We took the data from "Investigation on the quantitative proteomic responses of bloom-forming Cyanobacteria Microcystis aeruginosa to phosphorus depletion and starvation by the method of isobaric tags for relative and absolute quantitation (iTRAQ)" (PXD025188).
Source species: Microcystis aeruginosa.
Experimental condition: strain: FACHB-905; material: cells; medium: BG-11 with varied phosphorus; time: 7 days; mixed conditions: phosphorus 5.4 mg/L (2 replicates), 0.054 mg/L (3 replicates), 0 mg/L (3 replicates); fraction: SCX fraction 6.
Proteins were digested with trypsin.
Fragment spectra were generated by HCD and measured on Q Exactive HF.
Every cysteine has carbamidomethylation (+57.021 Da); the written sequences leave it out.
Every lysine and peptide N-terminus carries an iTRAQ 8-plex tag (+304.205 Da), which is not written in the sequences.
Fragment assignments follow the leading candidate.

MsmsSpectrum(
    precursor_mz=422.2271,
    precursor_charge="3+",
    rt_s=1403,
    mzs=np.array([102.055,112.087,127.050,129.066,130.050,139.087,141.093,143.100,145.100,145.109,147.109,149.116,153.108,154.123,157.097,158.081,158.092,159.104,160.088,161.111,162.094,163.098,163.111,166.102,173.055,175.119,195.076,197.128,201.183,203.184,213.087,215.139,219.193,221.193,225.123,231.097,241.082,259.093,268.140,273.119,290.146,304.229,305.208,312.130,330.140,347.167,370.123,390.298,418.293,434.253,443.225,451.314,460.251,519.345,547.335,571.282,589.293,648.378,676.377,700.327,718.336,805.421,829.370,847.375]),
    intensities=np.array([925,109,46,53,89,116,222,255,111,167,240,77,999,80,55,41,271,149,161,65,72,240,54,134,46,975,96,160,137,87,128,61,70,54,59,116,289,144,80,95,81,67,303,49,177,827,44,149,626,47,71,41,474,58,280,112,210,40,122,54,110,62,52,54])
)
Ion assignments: 102.055 -> imm. E, 112.087 -> imm. R-NH3, 158.092 -> y1-NH3, 173.055 -> internal GD, 175.119 -> y1, 231.097 -> internal EE-CO, 241.082 -> internal EE-H2O, 259.093 -> internal EE, 273.119 -> y2-NH3, 290.146 -> y2, 330.140 -> y3-NH3, 347.167 -> y3, 390.298 -> a1, 418.293 -> b1, 443.225 -> y4-NH3, 460.251 -> y4, 519.345 -> a2, 547.335 -> b2, 571.282 -> y5-H2O, 589.293 -> y5, 648.378 -> a3, 676.377 -> b3, 700.327 -> y6-H2O, 718.336 -> y6, 805.421 -> b4, 829.370 -> y7-H2O, 847.375 -> y7
Candidate: IEEELGDR, probability 99%
Chemical formula: C46[13C]7H89N14[15N]O20
Mass error: -1.5 ppm
Intensity explained: 57%
Bonds covered: 7 of 7
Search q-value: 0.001
Protein match: Enolase (eno, B0JMP6)
Protein positions: 410-417
Organism: Microcystis aeruginosa
Residues the ladder does not order: none